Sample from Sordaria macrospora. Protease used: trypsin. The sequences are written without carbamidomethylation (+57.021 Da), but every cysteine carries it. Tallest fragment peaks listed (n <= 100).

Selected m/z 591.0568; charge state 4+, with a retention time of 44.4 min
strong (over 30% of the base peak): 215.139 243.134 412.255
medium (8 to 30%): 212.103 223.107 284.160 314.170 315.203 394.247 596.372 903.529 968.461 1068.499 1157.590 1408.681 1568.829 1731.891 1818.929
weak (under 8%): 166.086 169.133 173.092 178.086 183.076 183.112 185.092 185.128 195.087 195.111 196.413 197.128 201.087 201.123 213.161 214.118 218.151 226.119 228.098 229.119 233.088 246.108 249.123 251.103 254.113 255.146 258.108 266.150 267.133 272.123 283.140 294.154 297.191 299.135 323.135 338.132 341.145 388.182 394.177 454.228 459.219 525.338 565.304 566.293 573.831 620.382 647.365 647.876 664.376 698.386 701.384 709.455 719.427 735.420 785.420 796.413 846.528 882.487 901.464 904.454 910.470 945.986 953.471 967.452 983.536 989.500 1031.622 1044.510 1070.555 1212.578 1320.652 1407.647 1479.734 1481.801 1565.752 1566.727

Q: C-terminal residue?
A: K = lysine.

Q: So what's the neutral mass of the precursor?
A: Take the m/z, subtract 1.00728, multiply what remains by 4, and you get 2360.198 Da.

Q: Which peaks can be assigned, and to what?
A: 218.15 y2, 315.20 y3, 412.26 y4, 525.34 y5, 596.37 y6, 709.46 y7, 846.53 y8, 903.53 y9, 1031.62 y10, 573.83 y11++, 647.37 y12++, 1481.80 y14, 1568.83 y15, 1731.89 y16, 1818.93 y17, 243.13 b2, 314.17 b3, 967.45 b10, 1068.50 b11, 201.12 y2-NH3, 297.19 y3-H2O, 901.46 y17-NH3++, 454.23 b5-H2O, 215.14 a2, 173.09 int. EA-CO, 183.08 int. EA-H2O, 185.13 int. LA, 195.09 int. GH, 195.11 int. PP, 201.09 int. EA, 223.11 int. SY-CO, 228.10 int. SAS-H2O, 246.11 int. SAS, 249.12 int. TF, 251.10 int. SY, 254.11 int. EAA-H2O, 266.15 int. PPA, 272.12 int. EAA, 338.13 int. SYS

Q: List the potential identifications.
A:
#1 IEAASASYSSTFDKGHLALPPAK	0.99

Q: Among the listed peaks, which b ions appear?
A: b2, b3, b10 and b11.

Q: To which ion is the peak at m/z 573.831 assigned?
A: mz=573.831; ion=y11++; description=the last 11 residues (DKGHLALPPAK), charge 2+

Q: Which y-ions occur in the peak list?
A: y2, y3, y4, y5, y6, y7, y8, y9, y10, y11, y12, y14, y15, y16 and y17.